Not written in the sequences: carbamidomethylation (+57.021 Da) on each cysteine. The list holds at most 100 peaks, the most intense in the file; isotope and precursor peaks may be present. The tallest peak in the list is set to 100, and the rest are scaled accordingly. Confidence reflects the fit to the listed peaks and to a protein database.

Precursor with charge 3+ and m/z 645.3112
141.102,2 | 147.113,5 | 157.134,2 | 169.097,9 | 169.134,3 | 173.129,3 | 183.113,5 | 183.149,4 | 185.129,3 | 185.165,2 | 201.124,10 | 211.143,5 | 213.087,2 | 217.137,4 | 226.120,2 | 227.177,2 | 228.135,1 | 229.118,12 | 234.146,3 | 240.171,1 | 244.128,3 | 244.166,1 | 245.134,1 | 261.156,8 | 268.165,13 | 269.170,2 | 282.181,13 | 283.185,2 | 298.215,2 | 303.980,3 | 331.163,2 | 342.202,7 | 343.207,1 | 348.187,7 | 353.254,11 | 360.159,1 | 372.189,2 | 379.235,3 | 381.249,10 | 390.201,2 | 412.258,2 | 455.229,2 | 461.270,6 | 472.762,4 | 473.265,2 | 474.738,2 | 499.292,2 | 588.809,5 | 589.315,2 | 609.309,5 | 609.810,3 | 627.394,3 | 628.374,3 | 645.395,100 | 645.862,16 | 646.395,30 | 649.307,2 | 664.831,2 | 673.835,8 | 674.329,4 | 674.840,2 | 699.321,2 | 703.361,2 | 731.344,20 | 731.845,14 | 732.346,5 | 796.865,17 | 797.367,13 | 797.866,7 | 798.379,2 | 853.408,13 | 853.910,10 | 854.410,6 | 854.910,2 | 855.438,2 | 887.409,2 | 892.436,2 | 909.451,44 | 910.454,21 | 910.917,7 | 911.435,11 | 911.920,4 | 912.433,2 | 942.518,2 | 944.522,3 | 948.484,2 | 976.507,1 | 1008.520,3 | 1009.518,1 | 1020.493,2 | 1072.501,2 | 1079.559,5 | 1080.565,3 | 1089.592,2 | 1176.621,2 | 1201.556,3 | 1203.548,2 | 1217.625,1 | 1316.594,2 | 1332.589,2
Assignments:
ion	m/z
y1 +K	147.113
y2 +N	261.156
y3 +E	390.201
y8	944.522
y8++	472.762
y11 +GTD	1217.625
y11++	609.309
y12++ +E	673.835
y13++ +D	731.344
y14++ +M	796.865
y15++ +L	853.408
y16++ +D	910.917
b2 +LD	229.118
b3 +L	342.202
b12	1332.589
y2-NH3	244.128
y3-H2O	372.189
y12-H2O++	664.831
b4-H2O	455.229
a2	201.124
int. DLM	360.159
b3 isotope	343.207
y8++ isotope	473.265
y11++ isotope	609.810
y13++ isotope	731.845
y13++ 2nd isotope	732.346
y14++ isotope	797.367
y14++ 2nd isotope	797.866
y15++ isotope	853.910
y15++ 2nd isotope	854.410
y15++ 3rd isotope	854.910
Match: LDLMDEGTDARDVLENK
Probability correct: 99%
Modified residues: none
Chemical formula: C79H132N22O32S
Monoisotopic mass: 1932.9099 Da
Mass error: +1.0 ppm
Matched intensity: 32%
Backbone bonds with an ion: 11 of 16
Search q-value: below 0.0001
Order taken from the database: G7-D9, A10-D12, V13-L14
Likely also present: LPAVPLSGMYNK [z=2] - b2 211.143, b3 282.181, b4 381.249, y8 909.451, y9 1008.520, y10 1079.559

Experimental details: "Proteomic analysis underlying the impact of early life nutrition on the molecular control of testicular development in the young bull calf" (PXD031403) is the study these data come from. This one is from Bos taurus. Holstein bull calves were fed a high or moderate plane of nutrition for the first 12 weeks of life. Testes parenchyma proteomes were compared to see how early life nutrition affects testicular development. Sample conditions: material: testes parenchyma. Proteolytic enzyme: trypsin. Note that the data were acquired on Q Exactive with HCD fragmentation.